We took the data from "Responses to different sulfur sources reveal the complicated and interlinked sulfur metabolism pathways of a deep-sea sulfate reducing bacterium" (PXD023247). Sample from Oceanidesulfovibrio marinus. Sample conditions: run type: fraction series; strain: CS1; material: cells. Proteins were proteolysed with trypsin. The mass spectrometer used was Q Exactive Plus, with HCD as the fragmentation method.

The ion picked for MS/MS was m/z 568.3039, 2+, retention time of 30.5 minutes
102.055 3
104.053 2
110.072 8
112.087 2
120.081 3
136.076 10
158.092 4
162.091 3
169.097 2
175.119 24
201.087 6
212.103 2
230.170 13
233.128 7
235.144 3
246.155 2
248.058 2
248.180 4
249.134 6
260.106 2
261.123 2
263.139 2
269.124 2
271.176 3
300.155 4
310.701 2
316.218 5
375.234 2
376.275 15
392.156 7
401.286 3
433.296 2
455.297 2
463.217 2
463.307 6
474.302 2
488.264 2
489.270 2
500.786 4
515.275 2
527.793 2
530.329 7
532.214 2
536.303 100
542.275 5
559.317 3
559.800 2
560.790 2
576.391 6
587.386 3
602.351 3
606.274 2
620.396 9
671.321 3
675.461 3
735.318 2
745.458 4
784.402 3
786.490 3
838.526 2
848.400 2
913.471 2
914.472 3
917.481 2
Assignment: [+229.1629]-NM[+15.9949]DELLR
Estimated confidence: 98%
Lower-ranked matches: none in contention
PTMs: a TMT 6/10/11-plex tag on the N-terminus and oxidation on M2 | Calculated mass: 1134.5906 Da | Error: +2.3 ppm | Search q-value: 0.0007 | Protein match: Peroxiredoxin (DQK91_00535, A0A6P1ZPG7) | Residues: 149-155 | Taxon: Oceanidesulfovibrio marinus | Measured neutral mass: 1134.593 Da
Peaks accounted for:
102.055 3 Imm-E
104.053 2 Imm-M
110.072 8 ?
112.087 2 Imm-R-NH3
120.081 3 ?
136.076 10 ?
158.092 4 y(1)-NH3
162.091 3 ?
169.097 2 ?
175.119 24 y(1)
201.087 6 ?
212.103 2 ?
230.170 13 tag ion
233.128 7 ?
235.144 3 ?
246.155 2 ?
248.058 2 ?
248.180 4 ?
249.134 6 ?
260.106 2 ?
261.123 2 ?
263.139 2 ?
269.124 2 ?
271.176 3 y(2)-NH3
300.155 4 ?
310.701 2 ?
316.218 5 a(1)
375.234 2 ?
376.275 15 ?
392.156 7 ?
401.286 3 y(3)
433.296 2 ?
455.297 2 ?
463.217 2 ?
463.307 6 ?
474.302 2 ?
488.264 2 ?
489.270 2 ?
500.786 4 ?
515.275 2 ?
527.793 2 ?
530.329 7 y(4)
532.214 2 ?
536.303 100 precursor-CH4SO++
542.275 5 b(3)-CH4SO
559.317 3 ?
559.800 2 ?
560.790 2 ?
576.391 6 ?
587.386 3 ?
602.351 3 ?
606.274 2 b(3)
620.396 9 ?
671.321 3 b(4)-CH4SO
675.461 3 ?
735.318 2 b(4)
745.458 4 ?
784.402 3 b(5)-CH4SO
786.490 3 ?
838.526 2 ?
848.400 2 b(5)
913.471 2 ?
914.472 3 ?
917.481 2 ?